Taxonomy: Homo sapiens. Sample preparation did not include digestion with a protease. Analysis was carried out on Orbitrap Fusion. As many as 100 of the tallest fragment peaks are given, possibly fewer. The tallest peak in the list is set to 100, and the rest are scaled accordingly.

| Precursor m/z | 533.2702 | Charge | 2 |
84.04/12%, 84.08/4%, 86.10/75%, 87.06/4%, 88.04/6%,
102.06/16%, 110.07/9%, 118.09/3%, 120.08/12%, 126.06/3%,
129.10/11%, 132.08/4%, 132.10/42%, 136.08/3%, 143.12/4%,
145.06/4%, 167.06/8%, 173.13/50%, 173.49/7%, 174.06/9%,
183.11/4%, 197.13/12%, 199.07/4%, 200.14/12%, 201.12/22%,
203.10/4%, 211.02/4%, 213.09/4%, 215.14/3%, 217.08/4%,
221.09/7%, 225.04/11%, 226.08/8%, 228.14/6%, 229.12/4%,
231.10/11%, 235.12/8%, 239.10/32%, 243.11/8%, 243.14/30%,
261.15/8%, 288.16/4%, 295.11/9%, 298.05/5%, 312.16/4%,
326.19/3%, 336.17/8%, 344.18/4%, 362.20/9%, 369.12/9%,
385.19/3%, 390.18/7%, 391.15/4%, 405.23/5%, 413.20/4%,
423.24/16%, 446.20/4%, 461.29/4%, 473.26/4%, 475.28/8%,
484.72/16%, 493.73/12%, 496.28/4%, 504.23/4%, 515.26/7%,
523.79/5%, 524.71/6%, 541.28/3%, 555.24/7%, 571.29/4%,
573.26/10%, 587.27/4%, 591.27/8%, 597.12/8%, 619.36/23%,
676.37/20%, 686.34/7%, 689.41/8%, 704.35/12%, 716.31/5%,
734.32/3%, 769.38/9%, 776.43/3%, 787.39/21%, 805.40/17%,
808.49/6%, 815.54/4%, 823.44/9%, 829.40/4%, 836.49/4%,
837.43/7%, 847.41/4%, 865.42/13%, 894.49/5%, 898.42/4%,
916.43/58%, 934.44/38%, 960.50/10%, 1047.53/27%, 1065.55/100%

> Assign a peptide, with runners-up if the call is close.
SLSSSELTEL (0.99)

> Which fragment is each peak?
imm(E-18) (84.04), imm(L/I) (86.10), imm(E) (102.06), y1 (132.10), a2 (173.13), b2-18 (183.11), int(LT-18) (197.13), int(SE-18) (199.07), b2 (201.12), int(TE-28) (203.10), int(TE-18) (213.09), int(LT) (215.14), int(SE) (217.08), int(TE) (231.10), y2-18 (243.14), y2 (261.15), b3 (288.16), y3-18 (344.18), y3 (362.20), int(SSSE) (391.15), y4 (475.28), b6-18 (573.26), b6 (591.27), b7-18 (686.34), b7 (704.35), b8-18 (787.39), b8 (805.40), y8-18 (847.41), y8 (865.42), b9-18 (916.43), b9 (934.44), y9-18 (960.50)